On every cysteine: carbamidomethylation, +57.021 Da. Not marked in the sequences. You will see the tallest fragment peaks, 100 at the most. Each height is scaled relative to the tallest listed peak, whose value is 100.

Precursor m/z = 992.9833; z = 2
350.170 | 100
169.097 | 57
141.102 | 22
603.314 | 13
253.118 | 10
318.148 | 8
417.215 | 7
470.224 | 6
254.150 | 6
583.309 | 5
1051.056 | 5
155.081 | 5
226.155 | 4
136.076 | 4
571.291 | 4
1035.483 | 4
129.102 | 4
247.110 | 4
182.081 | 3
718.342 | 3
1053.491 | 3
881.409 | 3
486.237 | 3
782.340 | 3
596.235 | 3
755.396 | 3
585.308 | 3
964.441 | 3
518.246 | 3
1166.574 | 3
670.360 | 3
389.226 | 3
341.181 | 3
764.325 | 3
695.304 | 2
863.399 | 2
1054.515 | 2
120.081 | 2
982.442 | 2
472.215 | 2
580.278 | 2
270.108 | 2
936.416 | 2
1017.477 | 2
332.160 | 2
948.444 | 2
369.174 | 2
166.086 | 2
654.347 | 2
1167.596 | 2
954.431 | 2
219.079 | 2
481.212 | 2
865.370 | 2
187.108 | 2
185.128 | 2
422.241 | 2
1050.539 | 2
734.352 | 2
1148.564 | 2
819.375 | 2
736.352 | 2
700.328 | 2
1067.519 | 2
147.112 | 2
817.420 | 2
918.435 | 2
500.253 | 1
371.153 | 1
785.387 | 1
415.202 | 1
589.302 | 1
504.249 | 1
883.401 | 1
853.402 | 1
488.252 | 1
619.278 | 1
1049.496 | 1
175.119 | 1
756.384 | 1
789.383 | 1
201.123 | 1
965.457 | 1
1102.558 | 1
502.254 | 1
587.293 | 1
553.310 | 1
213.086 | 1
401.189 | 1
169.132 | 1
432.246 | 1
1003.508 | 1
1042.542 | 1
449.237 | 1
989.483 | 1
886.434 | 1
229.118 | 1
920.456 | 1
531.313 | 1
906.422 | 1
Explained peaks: 136.076: Imm-Y; 141.102: PA-CO internal; 155.081: PG internal; 169.097: PA internal; 182.081: y(1); 185.128: AI internal; 187.108: SV internal; 201.123: VT internal; 213.086: DP internal; 219.079: M[Oxidation]A internal; 247.110: b(2); 253.118: y(2); 254.150: b(3)-CH4SO; 270.108: DPG internal; 318.148: b(3); 332.160: y(3)-H2O; 350.170: y(3); 369.174: DPGV internal; 371.153: TDPG internal; 417.215: b(4); 422.241: PGVPA internal; 449.237: y(4); 481.212: M[Oxidation]AVY internal; 580.278: b(5); 603.314: y(6); 695.304: b(6); 700.328: y(7)-H2O; 718.342: y(7); 764.325: b(7)-H2O; 782.340: b(7); 863.399: b(8)-H2O; 881.409: b(8); 964.441: b(9)-H2O; 1003.508: y(10); 1035.483: b(10)-H2O; 1053.491: b(10); 1148.564: b(11)-H2O; 1166.574: b(11)
Proposed peptide: VM[Oxidation]AVYDSVTAITDPGVPAY (confidence 0.99)
Modified residues: oxidation on M2
Elemental formula: C89H137N19O30S
Calculated monoisotopic mass: 1983.9499 Da
Precursor mass error: +1.1 ppm
Precursor neutral mass: 1983.952 Da

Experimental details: The digestion used trypsin. Peptides were fragmented with HCD.